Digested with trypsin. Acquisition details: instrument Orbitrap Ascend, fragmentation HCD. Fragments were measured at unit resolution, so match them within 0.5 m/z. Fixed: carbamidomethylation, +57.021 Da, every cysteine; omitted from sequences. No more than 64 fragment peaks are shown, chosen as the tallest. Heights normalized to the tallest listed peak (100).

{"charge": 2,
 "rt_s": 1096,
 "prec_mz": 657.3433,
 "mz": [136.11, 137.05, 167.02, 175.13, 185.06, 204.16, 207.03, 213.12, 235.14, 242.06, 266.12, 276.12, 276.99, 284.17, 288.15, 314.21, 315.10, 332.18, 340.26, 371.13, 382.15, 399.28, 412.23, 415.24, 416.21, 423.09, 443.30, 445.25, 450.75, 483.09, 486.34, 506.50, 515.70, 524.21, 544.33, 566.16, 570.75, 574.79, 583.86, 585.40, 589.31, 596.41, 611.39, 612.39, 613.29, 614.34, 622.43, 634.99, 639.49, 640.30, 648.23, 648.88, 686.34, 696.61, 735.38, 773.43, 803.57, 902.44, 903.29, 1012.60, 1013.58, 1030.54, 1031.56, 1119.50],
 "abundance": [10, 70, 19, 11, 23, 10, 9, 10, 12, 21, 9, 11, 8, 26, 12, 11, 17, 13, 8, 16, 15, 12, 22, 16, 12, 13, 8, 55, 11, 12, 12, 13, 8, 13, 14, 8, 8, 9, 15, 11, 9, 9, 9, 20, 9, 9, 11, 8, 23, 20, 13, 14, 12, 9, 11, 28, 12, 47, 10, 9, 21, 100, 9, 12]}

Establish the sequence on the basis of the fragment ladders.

The neutral mass calculated from the precursor m/z 657.3433 and charge 2+ is 1312.672 Da.

y ladder (C-terminus first), start = water + proton (19.018):
y? 185.06: +166.04 = a gap that this step does not resolve
y? 314.21: +129.15 = E
y? 415.24: +101.03 = T
y? 486.34: +71.10 = A
y? 585.40: +99.06 = V
y? 686.34: +100.94 = T
y? 773.43: +87.09 = S
y? 902.44: +129.01 = E
y? 1030.54: +128.10 = K/Q
From the last y ion to the whole peptide (MH+): 283.14 = tentatively P + W, order unknown

b series, N-terminal residue first, counted from a proton (1.007):
b2 284.17: +283.16 = tentatively P + W, order unknown
b3 412.23: +128.06 = K/Q

Sequence with mass gaps: [283.16 Da](K/Q)ESTVATE[166.04 Da].

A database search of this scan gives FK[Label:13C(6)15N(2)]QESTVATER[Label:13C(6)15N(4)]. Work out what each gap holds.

FK[Label:13C(6)15N(2)] weighs 283.178, for the gap of 283.16.
R[Label:13C(6)15N(4)] weighs 166.109, for the gap of 166.04.
The peptide's calculated mass is 1312.674 Da.

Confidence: almost certain, 99%
Labelled peaks: 167.02 y1-H2O | 185.06 y1 | 266.12 b2-H2O | 284.17 b2 | 314.21 y2 | 412.23 b3 | 415.24 y3 | 486.34 y4 | 515.70 y9++ | 524.21 b4-NH3 | 583.86 y10++ | 585.40 y5 | 648.23 precursor-H2O++ | 686.34 y6 | 773.43 y7 | 902.44 y8 | 903.29 y8 isotope | 1030.54 y9 | 1031.56 y9 isotope